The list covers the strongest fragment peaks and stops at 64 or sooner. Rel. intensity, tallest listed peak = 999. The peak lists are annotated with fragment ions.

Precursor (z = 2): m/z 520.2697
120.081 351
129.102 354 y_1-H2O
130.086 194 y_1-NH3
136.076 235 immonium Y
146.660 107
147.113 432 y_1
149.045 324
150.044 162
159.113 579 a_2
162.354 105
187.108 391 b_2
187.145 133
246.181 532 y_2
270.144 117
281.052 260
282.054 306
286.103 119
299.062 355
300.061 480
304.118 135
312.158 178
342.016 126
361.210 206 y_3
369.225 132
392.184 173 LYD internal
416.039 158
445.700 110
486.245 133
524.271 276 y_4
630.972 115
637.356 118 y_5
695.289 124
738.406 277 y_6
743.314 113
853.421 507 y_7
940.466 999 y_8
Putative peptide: VSDTLYDVK
Assignment confidence: almost certain, 99%
Other contenders: -
Bonds covered: 8 of 8
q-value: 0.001
Protein match: Sucrase-isomaltase, intestinal (SI, P14410)
Residues: 185-193
Observed mass: 1038.525 Da
Order not shown by the fragments: none

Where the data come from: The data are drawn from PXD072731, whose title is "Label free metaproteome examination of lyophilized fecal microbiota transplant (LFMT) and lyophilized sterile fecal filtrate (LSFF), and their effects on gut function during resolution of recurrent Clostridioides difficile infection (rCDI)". The sample derives from Homo sapiens. The digest was prepared with trypsin. MS2 spectra: HCD, acquired on Orbitrap Exploris 480.